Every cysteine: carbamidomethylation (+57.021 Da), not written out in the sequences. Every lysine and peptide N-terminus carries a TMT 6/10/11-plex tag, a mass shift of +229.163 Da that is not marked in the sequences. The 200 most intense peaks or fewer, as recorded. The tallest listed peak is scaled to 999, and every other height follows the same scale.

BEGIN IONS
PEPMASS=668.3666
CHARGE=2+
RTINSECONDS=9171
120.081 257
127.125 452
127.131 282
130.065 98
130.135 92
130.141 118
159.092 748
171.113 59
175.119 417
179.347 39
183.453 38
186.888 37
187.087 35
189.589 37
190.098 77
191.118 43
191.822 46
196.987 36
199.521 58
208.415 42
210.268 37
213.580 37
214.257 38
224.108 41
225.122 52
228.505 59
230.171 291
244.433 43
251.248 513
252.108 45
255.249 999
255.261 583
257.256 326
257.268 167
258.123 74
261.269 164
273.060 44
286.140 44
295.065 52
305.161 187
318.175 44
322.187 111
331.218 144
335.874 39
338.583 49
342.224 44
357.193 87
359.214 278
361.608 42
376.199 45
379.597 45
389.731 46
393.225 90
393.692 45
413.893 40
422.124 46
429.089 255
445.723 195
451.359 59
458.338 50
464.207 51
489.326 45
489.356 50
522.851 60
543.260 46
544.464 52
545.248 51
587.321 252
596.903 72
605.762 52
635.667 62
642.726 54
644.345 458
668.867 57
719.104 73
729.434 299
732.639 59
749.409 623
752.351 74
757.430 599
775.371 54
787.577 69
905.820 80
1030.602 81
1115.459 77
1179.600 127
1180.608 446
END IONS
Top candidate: ELN[Deamidated]GLWAFR
Probability correct: 0.99
Other possibilities: none
Formula: C60[13C]4H95N14[15N]O16
Monoisotopic mass: 1334.7186 Da
Error: +0.1 ppm
Matched intensity: 47%
Cleavages seen: 7 of 8
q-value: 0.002
Protein match: Beta-glucuronidase (A0A3Q2D076)
Protein positions: 34-42
Neutral mass: 1334.719 Da
Order not shown by the fragments: L2-N3
Fragment assignments:
120.081 immonium F
127.125 tag reporter
127.131 tag reporter
130.135 tag reporter
130.141 tag reporter
159.092 immonium W
175.119 y1
230.171 tag ion
286.140 int(LN[Deamidated]G)
305.161 y2-NH3
322.187 y2
331.218 a1
357.193 int(GLW)
359.214 b1
376.199 y3-NH3
393.225 y3
587.321 b3
644.345 b4
729.434 a5
749.409 y6
757.430 b5

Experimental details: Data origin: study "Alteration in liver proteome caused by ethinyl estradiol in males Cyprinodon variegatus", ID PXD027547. This one is from Cyprinodon variegatus. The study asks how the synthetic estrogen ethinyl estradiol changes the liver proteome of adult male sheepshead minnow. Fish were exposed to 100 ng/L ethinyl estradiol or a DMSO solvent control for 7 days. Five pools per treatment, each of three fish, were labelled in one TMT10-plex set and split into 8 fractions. The sample: run type: fraction series; material: liver; sex: male; TMT mix: 5 ethinyl estradiol 100 ng/L pools and 5 solvent control (DMSO) pools; time: 7 days exposure. The protease used was trypsin. Analysis was carried out on LTQ Orbitrap Elite.